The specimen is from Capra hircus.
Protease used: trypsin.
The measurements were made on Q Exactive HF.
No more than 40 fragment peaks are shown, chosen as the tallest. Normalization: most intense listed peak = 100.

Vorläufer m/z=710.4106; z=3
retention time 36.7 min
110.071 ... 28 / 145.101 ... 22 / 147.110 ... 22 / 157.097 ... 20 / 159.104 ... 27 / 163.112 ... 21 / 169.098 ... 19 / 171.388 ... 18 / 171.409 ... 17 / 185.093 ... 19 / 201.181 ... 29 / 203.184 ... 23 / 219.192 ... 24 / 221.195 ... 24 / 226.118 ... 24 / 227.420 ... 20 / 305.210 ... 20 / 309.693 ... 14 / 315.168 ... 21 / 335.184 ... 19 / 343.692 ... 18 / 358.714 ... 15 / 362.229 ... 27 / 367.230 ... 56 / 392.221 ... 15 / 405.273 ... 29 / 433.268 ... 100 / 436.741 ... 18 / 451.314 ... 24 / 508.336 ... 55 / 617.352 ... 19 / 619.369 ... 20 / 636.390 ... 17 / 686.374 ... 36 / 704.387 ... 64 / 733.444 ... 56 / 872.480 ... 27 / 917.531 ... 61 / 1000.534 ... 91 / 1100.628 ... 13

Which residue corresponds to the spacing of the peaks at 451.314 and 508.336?
Difference 57.022, in line with glycine (G) (residue mass 57.021).

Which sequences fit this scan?
  (itraq8)-GAPSSPAAGVLPSPQGK(itraq8): almost certain, 99%

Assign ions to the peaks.
internal GV = 157.097 | internal AP = 169.098 | internal PS = 185.093 | internal PQ = 226.118 | cleaved tag = 305.210 | y4-NH3(2+) = 358.714 | b1 = 362.229 | y4(2+) = 367.230 | a2 = 405.273 | b2 = 433.268 | y1 = 451.314 | y2 = 508.336 | b4 = 617.352 | y3-NH3 = 619.369 | y3 = 636.390 | b5-H2O = 686.374 | b5 = 704.387 | y4 = 733.444 | b7 = 872.480 | y6 = 917.531 | b9 = 1000.534

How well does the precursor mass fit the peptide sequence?
We calculate m/z 710.4107, so the error is -0.1 ppm.

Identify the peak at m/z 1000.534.
m/z 1000.534: b9, the first 9 residues (GAPSSPAAG), charge 1+.

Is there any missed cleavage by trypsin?
None.

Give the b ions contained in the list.
b1, b2, b4, b5, b7 and b9.